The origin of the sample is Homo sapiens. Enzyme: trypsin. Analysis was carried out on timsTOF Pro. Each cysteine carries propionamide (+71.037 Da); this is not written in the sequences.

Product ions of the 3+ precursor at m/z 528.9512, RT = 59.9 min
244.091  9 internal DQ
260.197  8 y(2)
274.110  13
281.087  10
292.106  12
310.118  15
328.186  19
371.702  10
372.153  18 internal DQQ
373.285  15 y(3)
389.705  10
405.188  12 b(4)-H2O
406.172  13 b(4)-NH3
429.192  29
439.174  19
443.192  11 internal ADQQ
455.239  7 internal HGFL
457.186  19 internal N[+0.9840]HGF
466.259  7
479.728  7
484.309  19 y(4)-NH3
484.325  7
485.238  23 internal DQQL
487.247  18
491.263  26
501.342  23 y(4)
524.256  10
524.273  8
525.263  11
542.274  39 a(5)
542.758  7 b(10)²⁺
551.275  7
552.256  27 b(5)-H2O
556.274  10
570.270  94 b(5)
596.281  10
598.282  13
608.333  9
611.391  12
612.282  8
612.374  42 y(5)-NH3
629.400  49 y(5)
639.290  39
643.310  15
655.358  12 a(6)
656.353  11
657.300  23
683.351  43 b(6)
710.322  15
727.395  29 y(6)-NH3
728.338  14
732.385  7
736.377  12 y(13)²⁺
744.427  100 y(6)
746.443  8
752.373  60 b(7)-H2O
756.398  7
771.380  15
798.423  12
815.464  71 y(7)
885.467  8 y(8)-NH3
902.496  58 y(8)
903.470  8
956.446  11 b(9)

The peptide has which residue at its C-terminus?
Lysine (K)

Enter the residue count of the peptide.
The peptide is 14 residues long.

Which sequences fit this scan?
{"IN[+0.9840]HGFLSADQQLIK": "probable"}

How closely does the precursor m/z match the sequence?
Calculated m/z 528.9509 implies an error of +0.6 ppm.

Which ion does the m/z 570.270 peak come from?
The peak at m/z 570.270 is the ion b(5), which here means the first 5 residues (INHGF), charge 1+.